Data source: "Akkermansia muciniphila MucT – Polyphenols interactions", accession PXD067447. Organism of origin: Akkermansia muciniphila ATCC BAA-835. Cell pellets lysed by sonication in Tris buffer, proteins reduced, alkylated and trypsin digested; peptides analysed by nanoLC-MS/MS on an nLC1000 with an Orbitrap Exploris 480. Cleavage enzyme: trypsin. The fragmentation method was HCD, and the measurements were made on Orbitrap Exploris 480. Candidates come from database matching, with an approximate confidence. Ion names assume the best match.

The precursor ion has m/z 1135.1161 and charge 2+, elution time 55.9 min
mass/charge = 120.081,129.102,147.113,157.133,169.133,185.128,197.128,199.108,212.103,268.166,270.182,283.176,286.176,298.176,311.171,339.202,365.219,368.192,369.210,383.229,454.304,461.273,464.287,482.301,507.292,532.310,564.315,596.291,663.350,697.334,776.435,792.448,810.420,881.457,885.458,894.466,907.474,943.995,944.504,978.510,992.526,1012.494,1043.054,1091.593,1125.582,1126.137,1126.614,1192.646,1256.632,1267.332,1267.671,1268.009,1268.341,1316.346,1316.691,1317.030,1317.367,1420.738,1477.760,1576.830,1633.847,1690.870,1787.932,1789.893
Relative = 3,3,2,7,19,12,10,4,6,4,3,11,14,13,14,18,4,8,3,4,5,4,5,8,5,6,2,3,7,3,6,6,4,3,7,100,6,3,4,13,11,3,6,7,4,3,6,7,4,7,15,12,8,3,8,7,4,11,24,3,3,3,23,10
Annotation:
m/z 147.113: y1
m/z 461.273: y4
m/z 532.310: y5
m/z 663.350: y6
m/z 776.435: y7
m/z 907.474: y8
m/z 978.510: y9
m/z 1091.593: y10
m/z 1192.646: y11
m/z 1420.738: y13
m/z 1477.760: y14
m/z 1576.830: y15
m/z 1633.847: y16
m/z 1690.870: y17
m/z 1787.932: y18
m/z 894.466: y18 2+
m/z 943.995: y19 2+
m/z 992.526: y20 2+
m/z 1043.054: y21 2+
m/z 185.128: b2
m/z 286.176: b3
m/z 383.229: b4
m/z 482.301: b5
m/z 129.102: y1-H2O
m/z 885.458: y18-H2O 2+
m/z 268.166: b3-H2O
m/z 365.219: b4-H2O
m/z 464.287: b5-H2O
m/z 157.133: a2
m/z 454.304: a5
m/z 169.133: PV-CO internal
m/z 197.128: PV internal
m/z 199.108: TP internal
m/z 212.103: PGG internal
m/z 298.176: TPV internal
m/z 311.171: VPGG internal
m/z 368.192: PGGVG internal
m/z 507.292: PVPGGV internal
m/z 944.504: y19 2+ 13C
Proposed sequence: AITPVPGGVGPMTIAMLMANTVK, very high
Modifications: none; Formula: C100H173N25O28S3; Monoisotopic mass: 2268.2044 Da; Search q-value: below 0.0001; Protein: Bifunctional protein FolD (folD, B2UM17); Position in protein: 261-283; Taxon: Akkermansia muciniphila